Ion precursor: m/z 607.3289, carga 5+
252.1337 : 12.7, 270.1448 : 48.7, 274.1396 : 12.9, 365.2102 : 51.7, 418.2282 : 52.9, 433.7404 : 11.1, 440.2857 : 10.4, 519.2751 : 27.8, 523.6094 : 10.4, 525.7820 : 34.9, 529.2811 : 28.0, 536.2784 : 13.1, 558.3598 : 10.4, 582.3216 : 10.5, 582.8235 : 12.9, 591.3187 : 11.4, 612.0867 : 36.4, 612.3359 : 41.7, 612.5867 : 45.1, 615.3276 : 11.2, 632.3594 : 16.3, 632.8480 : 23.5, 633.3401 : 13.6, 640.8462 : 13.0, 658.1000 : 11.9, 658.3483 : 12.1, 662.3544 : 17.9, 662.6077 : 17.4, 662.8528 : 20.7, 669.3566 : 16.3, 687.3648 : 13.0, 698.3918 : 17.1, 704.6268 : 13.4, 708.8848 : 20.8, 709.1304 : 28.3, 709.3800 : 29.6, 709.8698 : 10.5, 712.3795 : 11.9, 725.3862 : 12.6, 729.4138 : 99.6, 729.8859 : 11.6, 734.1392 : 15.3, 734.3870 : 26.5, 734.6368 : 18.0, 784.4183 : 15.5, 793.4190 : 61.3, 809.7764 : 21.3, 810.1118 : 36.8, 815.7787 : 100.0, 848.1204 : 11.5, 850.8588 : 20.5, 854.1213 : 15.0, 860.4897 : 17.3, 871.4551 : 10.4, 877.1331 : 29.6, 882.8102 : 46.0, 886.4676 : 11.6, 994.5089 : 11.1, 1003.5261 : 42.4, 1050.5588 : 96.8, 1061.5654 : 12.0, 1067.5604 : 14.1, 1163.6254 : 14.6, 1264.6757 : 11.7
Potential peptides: {"VTSVSNPTIKPHSVPSHTLPSHPLTPSSK": "99%"}
PTMs: none
Theoretical neutral mass: 3031.6091 Da
Protein: Rho guanine nucleotide exchange factor 7 (Arhgef7, Q9ES28)
Taxon: Mus musculus
Observed mass: 3031.608 Da
Residues the ladder does not order: V1-V4, S5-N6, P7-I9, P11-H12, S13-V14, P15-H17, P20-S21, P26-K29
Ion assignments:
418.2282  y4
519.2751  y5 +T
632.3594  y6 +L
729.4138  y7 +P
365.2102  y7^2+
433.7404  y8^2+ +H
1050.5588  y10 +PS
525.7820  y10^2+
582.3216  y11^2+ +L
1264.6757  y12 +T
632.8480  y12^2+
793.4190  y15^2+ +PSH
529.2811  y15^3+
886.4676  y17^2+ +SV
591.3187  y17^3+
1003.5261  y19^2+ +PH
669.3566  y19^3+
1067.5604  y20^2+ +K
815.7787  y23^3+ +PTI
882.8102  y25^3+ +SN
615.3276  y6-17
712.3795  y7-17
784.4183  y15-18^2+
994.5089  y19-18^2+
270.1448  b3-18
274.1396  int. SVS
440.2857  int. PTIK
536.2784  int. PSHTL
582.8235  y11^2+ isotope

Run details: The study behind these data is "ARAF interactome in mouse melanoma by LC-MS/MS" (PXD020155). Organism(s): Mus musculus. Experimental condition: strain: NRAS-mutated mouse melanoma cells; material: cultured melanoma cells; medium: HAM F-12 with 10% fetal bovine serum; extract: anti-ARAF immunoprecipitation, on-bead tryptic digest. The protein sample was treated with trypsin for digestion. Fragmentation: HCD; instrument: Q Exactive HF-X.